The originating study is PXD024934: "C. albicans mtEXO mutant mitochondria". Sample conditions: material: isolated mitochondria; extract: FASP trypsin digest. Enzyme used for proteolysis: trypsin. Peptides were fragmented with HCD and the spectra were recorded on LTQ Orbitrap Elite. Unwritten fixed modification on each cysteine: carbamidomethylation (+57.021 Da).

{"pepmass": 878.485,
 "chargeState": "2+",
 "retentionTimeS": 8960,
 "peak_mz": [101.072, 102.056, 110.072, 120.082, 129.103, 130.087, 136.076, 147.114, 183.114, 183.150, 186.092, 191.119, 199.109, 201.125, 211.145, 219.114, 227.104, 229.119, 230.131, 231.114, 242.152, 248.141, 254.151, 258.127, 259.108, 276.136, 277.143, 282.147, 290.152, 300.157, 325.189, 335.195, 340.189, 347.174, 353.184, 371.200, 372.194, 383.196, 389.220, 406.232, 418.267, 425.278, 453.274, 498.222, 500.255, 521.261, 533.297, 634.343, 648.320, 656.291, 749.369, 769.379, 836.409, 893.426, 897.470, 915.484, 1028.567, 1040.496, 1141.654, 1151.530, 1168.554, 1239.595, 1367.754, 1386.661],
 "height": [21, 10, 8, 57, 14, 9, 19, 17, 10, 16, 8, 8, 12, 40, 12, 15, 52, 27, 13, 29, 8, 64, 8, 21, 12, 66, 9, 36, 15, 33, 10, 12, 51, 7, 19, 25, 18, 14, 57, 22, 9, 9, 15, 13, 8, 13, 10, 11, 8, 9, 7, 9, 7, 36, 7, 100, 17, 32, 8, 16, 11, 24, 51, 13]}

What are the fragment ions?
y1+ at 147.114 | y4+ at 418.267 | y5+ at 533.297 | y6+ at 648.320 | y9+ at 915.484 | y10+ at 1028.567 | y11+ at 1141.654 | y13+ at 1367.754 | b2+ at 276.136 | b3+ at 389.220 | y1-H2O+ at 129.103 | y1-NH3+ at 130.087 | y9-H2O+ at 897.470 | b2-H2O+ at 258.127 | b2-NH3+ at 259.108 | b3-NH3+ at 372.194 | a1+ at 101.072 | a2+ at 248.141 | internal LP-CO at 183.150 | internal PE-CO at 199.109 | internal LD-CO at 201.125 | internal LP at 211.145 | internal PE at 227.104 | internal LD at 229.119 | internal LPE at 340.189 | internal PGLD at 383.196 | internal LPEL at 453.274 | internal PGLDD at 498.222 | immonium E at 102.056 | immonium F at 120.082

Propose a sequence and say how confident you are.
QFLPELLPGLDDSALK
Estimated confidence: very high

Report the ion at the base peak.
Peak m/z 915.484 -> y9+: the last 9 residues (PGLDDSALK), charge 1+.

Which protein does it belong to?
Nucleolar protein 58 (NOP58, Q59S06), residues 122 to 137.

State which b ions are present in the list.
b2 and b3.

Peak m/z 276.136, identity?
m/z 276.136 corresponds to b2+, i.e. the first 2 residues (QF), charge 1+.